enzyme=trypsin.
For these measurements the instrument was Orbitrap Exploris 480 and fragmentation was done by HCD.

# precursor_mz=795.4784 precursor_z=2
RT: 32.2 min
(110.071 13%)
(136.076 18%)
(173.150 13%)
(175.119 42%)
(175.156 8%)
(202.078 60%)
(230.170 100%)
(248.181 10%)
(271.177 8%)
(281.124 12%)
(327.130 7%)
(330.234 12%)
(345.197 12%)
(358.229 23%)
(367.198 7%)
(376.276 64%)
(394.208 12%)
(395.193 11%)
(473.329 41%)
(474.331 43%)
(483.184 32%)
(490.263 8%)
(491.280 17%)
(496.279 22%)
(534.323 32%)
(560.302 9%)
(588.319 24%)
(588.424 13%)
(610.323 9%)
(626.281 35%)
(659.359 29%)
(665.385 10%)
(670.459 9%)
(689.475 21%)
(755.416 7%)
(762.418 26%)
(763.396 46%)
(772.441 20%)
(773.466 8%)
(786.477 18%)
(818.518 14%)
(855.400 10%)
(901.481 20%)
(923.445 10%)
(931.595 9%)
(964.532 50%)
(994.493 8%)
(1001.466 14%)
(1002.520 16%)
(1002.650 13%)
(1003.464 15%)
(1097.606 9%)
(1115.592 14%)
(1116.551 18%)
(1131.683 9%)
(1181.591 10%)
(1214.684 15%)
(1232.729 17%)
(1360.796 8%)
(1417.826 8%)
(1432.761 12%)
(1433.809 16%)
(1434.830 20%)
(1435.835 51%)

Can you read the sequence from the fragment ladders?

The precursor sits at m/z 795.4784 with charge 2+, so the neutral mass is 1588.942 Da.

y ions: C-terminus first, starting mass water plus a proton (19.018):
y1 376.276: +357.258 = K(+229.16)
y3 588.424: +212.148 = a gap that may be L/I + V (this step gives no order)
y4 689.475: +101.051 = T
y5 818.518: +129.043 = E
y6 931.595: +113.077 = L/I
y8 1131.683: +200.088 = a gap that may be A + E (this step gives no order)
y9 1232.729: +101.046 = T
MH+ minus the last y ion: 357.22 = Q with the terminal +229.16

b series, reading in from the N-terminus, initial value a proton (1.007):
b1 358.229: +357.222 = Q with the terminal +229.16
b3 588.319: +230.090 = a gap that may be E + T, or M + V (this step gives no order)
b4 659.359: +71.040 = A
b5 772.441: +113.082 = L/I
b6 901.481: +129.040 = E
b7 1002.520: +101.039 = T
b9 1214.684: +212.164 = a gap that may be L/I + V (this step gives no order)
From the final b ion to the full peptide (MH+, water subtracted): 357.25 = K(+229.16)

The complement of y 1131.683 lies 129.05 from b 588.319: E

Putting the steps together: [TMT6plex]-QTEALET[212.164]K[TMT6plex]. This is not a full sequence. Leu and Ile weigh the same, so both are written L.

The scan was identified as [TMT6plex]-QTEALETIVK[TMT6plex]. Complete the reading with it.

The gap of 212.164 is IV, calculated 212.152.
Peptide mass: 1588.944 Da (calculated).

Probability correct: 0.99
Marked peaks:
intact tag 230.170
a1 330.234
b1 358.229
y1 376.276
b3 588.319
y3 588.424
b4 659.359
y4 689.475
b5-NH3 755.416
b5 772.441
prec-H2O^2 786.477
y5 818.518
b6 901.481
y6 931.595
b7 1002.520
b8-H2O 1097.606
y8 1131.683
b9 1214.684
y9 1232.729